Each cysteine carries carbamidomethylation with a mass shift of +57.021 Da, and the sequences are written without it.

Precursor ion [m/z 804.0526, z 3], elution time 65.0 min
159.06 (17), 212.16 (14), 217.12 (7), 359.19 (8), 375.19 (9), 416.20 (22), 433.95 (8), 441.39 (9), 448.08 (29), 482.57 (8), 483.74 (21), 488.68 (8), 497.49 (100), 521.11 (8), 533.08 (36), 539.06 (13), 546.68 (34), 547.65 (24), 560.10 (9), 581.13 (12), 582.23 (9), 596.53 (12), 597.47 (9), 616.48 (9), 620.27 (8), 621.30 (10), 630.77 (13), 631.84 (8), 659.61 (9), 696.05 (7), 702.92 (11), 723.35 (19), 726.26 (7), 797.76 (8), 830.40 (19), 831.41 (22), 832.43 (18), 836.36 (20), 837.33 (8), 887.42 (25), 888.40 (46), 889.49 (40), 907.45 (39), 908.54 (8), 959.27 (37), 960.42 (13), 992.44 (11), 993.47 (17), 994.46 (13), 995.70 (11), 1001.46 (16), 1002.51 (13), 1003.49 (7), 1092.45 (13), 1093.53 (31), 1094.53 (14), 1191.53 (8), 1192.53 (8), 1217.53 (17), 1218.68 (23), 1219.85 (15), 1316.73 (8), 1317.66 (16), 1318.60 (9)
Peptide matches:
- GLCHAYWAPNFWALYNALDK (99%)
PTMs: only the fixed ones | Elemental formula: C115H156N28O28S | Error: -0.2 ppm | Backbone bonds with an ion: 8 of 19 | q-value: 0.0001 | Observed mass: 2409.136 Da | Residues the ladder does not order: G1-W7, P9-N10, Y15-A17, L18-K20
Ion assignments: 375.19 y3+; 723.35 y6+; 836.36 y7+; 907.45 y8+; 1093.53 y9+; 621.30 y10++; 726.26 y12++; 888.40 b7+; 959.27 b8+; 1317.66 b11+; 659.61 b11++; 521.11 b5-H2O+; 159.06 immonium W; 837.33 y7+ 13C; 908.54 y8+ 13C; 960.42 b8+ 13C; 1094.53 y9+ 13C; 1318.60 b11+ 13C

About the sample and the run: The study covers Homo sapiens and Human coronavirus OC43. The sample: strain: HEK293; material: cells. For digestion, trypsin was used. MS/MS on Orbitrap Fusion Lumos, fragmentation by HCD. Fragments were measured at unit resolution, so match them within 0.5 m/z.